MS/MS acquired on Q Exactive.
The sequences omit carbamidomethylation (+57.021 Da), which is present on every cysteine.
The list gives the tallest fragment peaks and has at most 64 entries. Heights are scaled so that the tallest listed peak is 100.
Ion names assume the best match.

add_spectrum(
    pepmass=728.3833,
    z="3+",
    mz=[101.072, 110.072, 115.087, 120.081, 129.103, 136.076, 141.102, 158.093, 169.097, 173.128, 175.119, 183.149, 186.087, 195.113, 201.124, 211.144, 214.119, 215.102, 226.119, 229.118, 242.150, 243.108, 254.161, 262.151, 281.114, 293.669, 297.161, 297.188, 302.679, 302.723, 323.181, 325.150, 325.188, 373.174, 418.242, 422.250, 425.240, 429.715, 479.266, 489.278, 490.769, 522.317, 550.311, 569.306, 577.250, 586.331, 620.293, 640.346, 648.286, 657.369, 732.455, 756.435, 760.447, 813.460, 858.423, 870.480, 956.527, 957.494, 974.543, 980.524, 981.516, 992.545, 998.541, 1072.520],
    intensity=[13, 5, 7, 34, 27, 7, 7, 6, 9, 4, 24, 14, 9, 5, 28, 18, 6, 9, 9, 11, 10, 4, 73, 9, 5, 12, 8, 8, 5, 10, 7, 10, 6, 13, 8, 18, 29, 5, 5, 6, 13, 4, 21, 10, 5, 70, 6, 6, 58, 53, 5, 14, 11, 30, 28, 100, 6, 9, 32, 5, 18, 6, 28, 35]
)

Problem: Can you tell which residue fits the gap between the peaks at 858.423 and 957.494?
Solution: Taking the difference yields 99.071, in agreement with valine (V), residue mass 99.068.

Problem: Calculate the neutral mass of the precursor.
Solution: 2182.128 Da [(m/z − 1.00728) × 3].

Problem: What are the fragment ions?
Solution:
ion	m/z
y10	870.480
b2	254.161
y6	586.331
b6	648.286
y7	657.369
b10	1072.520
b10-98	974.543
y9	813.460
PLVD internal	425.240
y11	998.541
DI-28 internal	201.124
b8	858.423
y1	175.119
b6-98	550.311
y11-17	981.516
PL internal	211.144
b4-98	422.250
y8	756.435
PL-28 internal	183.149
b7(2+)	373.174
immonium Q	101.072
y11-18(2+)	490.769
y6(2+)	293.669
DI internal	229.118
b8-98	760.447
y6-17	569.306
IQ internal	242.150
QG internal	186.087
GAP internal	226.119
VD internal	215.102
y2	262.151
AP internal	169.097
b9	957.494
APAG internal	297.161
y4	418.242
AP-28 internal	141.102
b3-98	323.181
y5	489.278
a6	620.293
y1-17	158.093
VGAP internal	325.188
GGV internal	214.119
y7-17	640.346
b5	577.250
b8(2+)	429.715
y11-18	980.524
QGG internal	243.108

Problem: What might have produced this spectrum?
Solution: RPS(+79.97)VGAPLVDIQGGVAPAGVSR
Match probability: 99%

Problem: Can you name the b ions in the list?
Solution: b2, b5, b6, b7, b8, b9 and b10.